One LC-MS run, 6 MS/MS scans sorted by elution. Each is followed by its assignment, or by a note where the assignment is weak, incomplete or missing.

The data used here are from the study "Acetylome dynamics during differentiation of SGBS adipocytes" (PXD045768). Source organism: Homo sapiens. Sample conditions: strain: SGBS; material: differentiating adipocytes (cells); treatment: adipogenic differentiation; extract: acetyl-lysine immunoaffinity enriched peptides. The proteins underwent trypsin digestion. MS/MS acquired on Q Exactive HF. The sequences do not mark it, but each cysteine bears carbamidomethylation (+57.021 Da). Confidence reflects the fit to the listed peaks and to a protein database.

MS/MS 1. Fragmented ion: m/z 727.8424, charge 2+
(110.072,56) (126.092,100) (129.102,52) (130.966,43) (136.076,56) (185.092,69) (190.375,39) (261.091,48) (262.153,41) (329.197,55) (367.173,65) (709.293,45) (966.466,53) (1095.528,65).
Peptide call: EMVECFNK[Acetyl]ISR
Match confidence: 90%
Peak annotations:
126.09 Imm-K(ac)-NH3
261.09 b2
262.15 y2
966.47 y7
1095.53 y8

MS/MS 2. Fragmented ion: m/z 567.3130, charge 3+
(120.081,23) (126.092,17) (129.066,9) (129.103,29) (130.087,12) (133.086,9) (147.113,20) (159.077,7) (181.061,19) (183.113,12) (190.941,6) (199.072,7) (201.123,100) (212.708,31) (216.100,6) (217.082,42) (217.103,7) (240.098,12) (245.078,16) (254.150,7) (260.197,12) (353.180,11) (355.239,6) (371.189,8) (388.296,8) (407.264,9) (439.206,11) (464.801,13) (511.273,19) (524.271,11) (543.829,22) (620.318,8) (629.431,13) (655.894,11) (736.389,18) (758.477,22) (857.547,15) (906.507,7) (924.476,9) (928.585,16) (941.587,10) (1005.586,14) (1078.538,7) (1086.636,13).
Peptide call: DEQQISAAVEK[Acetyl]AIKK
Match confidence: 85%
Alternative assignments: DEQQISAAVEKAIK[Acetyl]K 10%
Peak annotations (best match):
126.09 Imm-K(ac)-NH3
129.10 y1-H2O
130.09 y1-NH3
147.11 y1
217.08 a2
245.08 b2
388.30 y3
464.80 y8++
543.83 y10++
629.43 y5
655.89 y12-NH3++
758.48 y6
857.55 y7
928.59 y8
1086.64 y10

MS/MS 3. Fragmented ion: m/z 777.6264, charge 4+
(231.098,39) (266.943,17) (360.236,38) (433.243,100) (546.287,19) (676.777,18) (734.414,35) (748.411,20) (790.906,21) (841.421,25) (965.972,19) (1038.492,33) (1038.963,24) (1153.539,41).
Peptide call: TESTLK[Acetyl]TTQFSCTLGEKFEETTADGRK
Match confidence: 60%
Peak annotations:
231.10 b2
360.24 y3
790.91 y14++
841.42 y15++
1038.49 y18++
1153.54 y10

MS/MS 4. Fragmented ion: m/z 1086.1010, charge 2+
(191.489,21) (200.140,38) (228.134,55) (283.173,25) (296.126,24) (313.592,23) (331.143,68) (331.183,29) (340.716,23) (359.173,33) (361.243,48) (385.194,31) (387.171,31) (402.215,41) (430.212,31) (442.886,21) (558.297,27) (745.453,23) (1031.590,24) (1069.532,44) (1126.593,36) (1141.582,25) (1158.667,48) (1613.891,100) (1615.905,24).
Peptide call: VAGMAKPNMIISVNGDVITIK
Match confidence: 90%
Peak annotations:
200.14 a3
228.13 b3
331.14 internal-AGMA
359.17 b4
361.24 y3
402.22 a5
430.21 b5
558.30 b6
745.45 y7
1126.59 b11
1158.67 y11
1613.89 y15

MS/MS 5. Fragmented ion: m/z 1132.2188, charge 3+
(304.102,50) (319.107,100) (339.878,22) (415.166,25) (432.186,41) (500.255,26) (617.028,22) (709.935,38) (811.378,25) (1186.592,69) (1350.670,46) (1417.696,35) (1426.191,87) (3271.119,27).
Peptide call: NGM[Oxidation]IIPSMYNNLGLFINHYPNGVVTVNCAR
Match confidence: 60%
Peak annotations:
319.11 b3
415.17 b4-NH3
432.19 b4
1186.59 y11

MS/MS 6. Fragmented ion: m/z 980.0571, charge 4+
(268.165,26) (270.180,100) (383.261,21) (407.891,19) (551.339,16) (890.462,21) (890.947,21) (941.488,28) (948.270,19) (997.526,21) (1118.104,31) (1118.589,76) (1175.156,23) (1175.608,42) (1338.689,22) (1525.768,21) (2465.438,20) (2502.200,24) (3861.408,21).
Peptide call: GLVLPAVLGITFGAFLIGALLTAALWYIYSHTRSPSK
Match confidence: 60%
Peak annotations:
268.17 internal-PAV
270.18 b3
383.26 b4
890.46 y15++
997.53 y17++
1118.10 y20++
1175.61 y10
1338.69 y11